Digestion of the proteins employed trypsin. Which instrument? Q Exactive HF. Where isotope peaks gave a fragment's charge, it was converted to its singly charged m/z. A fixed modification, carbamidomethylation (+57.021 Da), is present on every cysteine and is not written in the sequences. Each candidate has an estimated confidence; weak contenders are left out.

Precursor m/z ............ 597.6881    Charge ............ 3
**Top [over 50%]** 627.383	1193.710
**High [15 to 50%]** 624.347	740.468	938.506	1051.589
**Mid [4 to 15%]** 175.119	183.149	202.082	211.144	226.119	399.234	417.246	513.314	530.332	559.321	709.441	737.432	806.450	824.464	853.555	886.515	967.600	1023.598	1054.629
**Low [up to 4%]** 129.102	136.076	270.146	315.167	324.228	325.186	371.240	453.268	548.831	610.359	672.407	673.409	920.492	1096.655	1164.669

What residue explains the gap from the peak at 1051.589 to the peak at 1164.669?
Delta = 113.080; match: leucine or isoleucine (L/I) (residue mass 113.084).

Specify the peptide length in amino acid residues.
It contains 15 residues.

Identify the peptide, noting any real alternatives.
RELPQISNLLPLLER, 99%

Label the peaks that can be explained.
175.119: y1; 417.246: y3; 530.332: y4; 627.383: y5; 740.468: y6; 853.555: y7; 967.600: y8; 1054.629: y9; 399.234: b3; 624.347: b5; 737.432: b6; 824.464: b7; 938.506: b8; 1051.589: b9; 1164.669: b10; 610.359: y5-NH3; 806.450: b7-H2O; 920.492: b8-H2O; 371.240: a3; 709.441: a6; 1023.598: a9; 183.149: internal LP-CO; 202.082: internal SN; 211.144: internal LP; 226.119: internal PQ; 315.167: internal ISN; 324.228: internal LLP; 453.268: internal PLLE

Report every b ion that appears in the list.
b3, b5, b6, b7, b8, b9 and b10.